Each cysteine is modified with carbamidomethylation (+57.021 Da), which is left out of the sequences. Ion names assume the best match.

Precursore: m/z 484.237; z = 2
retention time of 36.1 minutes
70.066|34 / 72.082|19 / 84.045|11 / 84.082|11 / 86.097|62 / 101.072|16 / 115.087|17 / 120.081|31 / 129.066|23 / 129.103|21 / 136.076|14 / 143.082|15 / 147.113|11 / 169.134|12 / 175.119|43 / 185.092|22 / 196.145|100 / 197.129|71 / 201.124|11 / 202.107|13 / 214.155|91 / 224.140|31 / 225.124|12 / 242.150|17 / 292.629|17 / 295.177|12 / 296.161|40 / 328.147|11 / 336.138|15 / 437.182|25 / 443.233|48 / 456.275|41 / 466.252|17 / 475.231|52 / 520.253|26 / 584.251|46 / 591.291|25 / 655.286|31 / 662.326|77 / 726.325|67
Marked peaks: 84.05 Q-NH3 immonium, 86.10 L/I immonium, 101.07 a1, 115.09 int. AA-CO, 120.08 F immonium, 143.08 int. AA, 175.12 y1, 214.16 a2, 224.14 b2-H2O, 225.12 b2-NH3, 242.15 b2, 292.63 y4^2, 295.18 b3-H2O, 296.16 b3-NH3, 328.15 y5^2, 437.18 y3, 475.23 p-H2O^2, 520.25 y4-CH4SO, 584.25 y4, 591.29 y5-CH4SO, 655.29 y5, 662.33 y6-CH4SO, 726.33 y6
Rank 1: QIAAFM[+15.9949]DR - very strong, 99%
Modified residues: oxidation on M6
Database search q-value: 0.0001
Source protein: Serine hydroxymethyltransferase (SHMT2, D8LFD6)
Organism: Ectocarpus siliculosus
Residues the ladder does not order: Q1-I2, M6-D7

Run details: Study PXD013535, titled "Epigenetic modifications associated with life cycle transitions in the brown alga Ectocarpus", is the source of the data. Sample organism: Ectocarpus siliculosus. Conditions of this sample: strain: Ec32; material: histones from isolated nuclei; extract: acid-extracted histones, SDS-PAGE gel band, protease digest. Digestion of the proteins employed trypsin. How were the spectra acquired? On Q Exactive HF-X, using HCD.